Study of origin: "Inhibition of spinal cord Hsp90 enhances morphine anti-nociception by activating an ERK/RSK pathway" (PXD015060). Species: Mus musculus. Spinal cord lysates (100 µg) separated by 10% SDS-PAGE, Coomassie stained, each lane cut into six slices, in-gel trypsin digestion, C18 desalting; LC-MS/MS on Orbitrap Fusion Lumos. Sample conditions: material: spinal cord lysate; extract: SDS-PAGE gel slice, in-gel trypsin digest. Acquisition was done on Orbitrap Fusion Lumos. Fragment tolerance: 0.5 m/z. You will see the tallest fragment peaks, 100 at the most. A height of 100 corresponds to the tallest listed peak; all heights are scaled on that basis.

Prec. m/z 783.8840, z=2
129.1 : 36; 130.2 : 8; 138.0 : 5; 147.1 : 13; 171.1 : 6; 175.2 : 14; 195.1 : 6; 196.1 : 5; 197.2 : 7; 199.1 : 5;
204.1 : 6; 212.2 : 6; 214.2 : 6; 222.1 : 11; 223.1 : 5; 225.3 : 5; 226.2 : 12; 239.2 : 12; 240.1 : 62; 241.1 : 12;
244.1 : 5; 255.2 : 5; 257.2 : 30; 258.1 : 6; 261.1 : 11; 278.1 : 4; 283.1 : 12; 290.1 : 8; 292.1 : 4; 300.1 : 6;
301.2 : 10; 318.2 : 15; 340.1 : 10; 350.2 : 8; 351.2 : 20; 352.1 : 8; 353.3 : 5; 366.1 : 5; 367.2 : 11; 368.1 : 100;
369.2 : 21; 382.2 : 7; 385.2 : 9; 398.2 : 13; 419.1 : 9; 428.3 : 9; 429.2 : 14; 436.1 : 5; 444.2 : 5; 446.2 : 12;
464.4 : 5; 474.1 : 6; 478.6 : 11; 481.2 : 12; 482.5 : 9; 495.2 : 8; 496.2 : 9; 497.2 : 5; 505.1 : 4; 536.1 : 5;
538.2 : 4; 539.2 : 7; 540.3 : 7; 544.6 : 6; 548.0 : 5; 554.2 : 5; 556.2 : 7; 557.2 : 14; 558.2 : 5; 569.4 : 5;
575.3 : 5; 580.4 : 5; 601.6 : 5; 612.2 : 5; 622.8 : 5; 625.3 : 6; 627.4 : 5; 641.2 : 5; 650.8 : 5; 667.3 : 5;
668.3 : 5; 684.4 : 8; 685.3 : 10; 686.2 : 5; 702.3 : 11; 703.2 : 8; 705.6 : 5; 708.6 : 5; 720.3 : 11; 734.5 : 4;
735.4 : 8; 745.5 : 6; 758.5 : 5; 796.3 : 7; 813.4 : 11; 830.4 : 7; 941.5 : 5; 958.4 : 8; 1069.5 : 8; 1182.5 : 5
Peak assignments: 129.1 y1-H2O, 147.1 y1, 212.2 a2, 222.1 b2-H2O, 240.1 b2, 244.1 y2-NH3, 261.1 y2, 300.1 y3-H2O, 301.2 y3-NH3, 318.2 y3, 340.1 a3, 350.2 b3-H2O, 351.2 b3-NH3, 368.1 b3, 369.2 b3 iso1, 429.2 y4-NH3, 446.2 y4, 481.2 b4, 557.2 y5-NH3, 558.2 y5-NH3 iso1, 685.3 y6-NH3, 686.2 y6-NH3 iso1, 702.3 y6, 720.3 b6-NH3, 813.4 y7-NH3, 830.4 y7, 941.5 y8-NH3, 958.4 y8, 1069.5 y9-NH3, 1182.5 y10-NH3
First choice: (-nh3)-QQQLQQQQQQGNK - very high, 99%
Chemical formula: C63H103N23O24
Theoretical neutral mass: 1565.7546 Da
Intensity explained: 49%
Cleavages seen: 10 of 12